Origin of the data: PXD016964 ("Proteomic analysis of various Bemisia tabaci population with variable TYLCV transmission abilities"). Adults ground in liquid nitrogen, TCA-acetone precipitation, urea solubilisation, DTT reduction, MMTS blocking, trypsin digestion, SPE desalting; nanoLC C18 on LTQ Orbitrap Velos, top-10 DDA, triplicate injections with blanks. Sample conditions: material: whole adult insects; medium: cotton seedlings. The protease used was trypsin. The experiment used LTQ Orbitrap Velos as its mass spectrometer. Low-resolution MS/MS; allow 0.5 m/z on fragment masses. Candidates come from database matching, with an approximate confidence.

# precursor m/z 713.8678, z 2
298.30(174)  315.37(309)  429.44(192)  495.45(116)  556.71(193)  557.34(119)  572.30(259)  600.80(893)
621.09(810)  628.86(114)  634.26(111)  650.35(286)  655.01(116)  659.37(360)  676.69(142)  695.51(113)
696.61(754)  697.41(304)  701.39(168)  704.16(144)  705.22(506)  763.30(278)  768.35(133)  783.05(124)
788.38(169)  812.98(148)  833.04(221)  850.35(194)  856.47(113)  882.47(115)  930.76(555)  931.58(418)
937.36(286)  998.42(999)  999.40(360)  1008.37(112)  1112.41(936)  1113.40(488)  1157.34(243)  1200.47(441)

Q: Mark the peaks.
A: y6 (572.30), y7 (659.37), y8 (788.38), y10 (998.42), y11 (1112.41), y11++ (556.71), y12++ (621.09), b2 (315.37), b6 (768.35), prec-H2O++ (705.22), y10 isotope (999.40), y11 isotope (1113.40)

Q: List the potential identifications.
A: WQNPIESGPTVAK [firm]

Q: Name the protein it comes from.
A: 39S ribosomal protein L13, mitochondrial (BEMITA_LOCUS8736, A0A9P0AEC1), residues 24 to 36.